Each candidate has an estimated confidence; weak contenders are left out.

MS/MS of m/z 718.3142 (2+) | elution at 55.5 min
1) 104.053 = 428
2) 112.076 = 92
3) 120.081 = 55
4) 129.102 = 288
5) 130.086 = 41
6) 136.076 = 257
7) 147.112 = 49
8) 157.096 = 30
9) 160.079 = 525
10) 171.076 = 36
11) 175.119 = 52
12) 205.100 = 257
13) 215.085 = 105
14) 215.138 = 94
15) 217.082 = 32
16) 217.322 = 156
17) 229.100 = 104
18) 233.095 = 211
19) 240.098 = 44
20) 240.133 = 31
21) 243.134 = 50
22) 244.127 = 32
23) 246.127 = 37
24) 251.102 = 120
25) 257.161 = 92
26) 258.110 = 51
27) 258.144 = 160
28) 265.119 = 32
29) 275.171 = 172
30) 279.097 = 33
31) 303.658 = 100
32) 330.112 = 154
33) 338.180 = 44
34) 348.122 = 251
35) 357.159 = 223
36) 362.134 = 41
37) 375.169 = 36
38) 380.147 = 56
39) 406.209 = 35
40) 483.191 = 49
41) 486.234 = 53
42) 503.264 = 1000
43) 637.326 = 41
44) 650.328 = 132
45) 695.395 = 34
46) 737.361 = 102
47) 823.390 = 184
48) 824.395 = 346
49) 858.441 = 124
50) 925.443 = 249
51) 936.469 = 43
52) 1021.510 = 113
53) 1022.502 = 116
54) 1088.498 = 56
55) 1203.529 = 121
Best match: MTDYTSSFPMQK
Reliability: firm
Modified residues: none | Formula: C62H94N14O21S2 | Calculated mass: 1434.6159 Da | Error: -1.5 ppm | Order not shown by the fragments: M1-T2
Annotation:
503.264	y4
104.053	M immonium
824.395	y7
129.102	y1-H2O
205.100	a2
136.076	Y immonium
348.122	b3
925.443	y8
357.159	PMQ internal
233.095	b2
275.171	y2
258.144	y2-NH3
330.112	b3-H2O
650.328	y5
1203.529	y10
251.102	DY-CO internal
215.085	b2-H2O
229.100	PM internal
737.361	y6
257.161	y2-H2O
1088.498	y9
380.147	TDY internal
120.081	F immonium
486.234	y4-NH3
147.112	y1
130.086	y1-NH3
362.134	TDY-H2O internal
406.209	y3
279.097	DY internal
217.082	TD internal
265.119	YT internal

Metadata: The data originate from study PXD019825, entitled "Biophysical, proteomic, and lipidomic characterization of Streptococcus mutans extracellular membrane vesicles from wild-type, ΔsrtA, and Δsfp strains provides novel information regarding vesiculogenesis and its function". Source species: Streptococcus mutans serotype C. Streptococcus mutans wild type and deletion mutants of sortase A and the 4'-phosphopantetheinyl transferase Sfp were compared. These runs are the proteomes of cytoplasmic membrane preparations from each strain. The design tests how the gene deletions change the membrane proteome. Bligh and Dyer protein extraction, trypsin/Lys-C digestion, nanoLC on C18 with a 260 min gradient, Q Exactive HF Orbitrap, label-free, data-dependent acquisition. The sample: material: cytoplasmic membrane; medium: Terleckyj defined medium; genotype: wild type. Proteins were digested with trypsin. Instrument of acquisition: Q Exactive HF.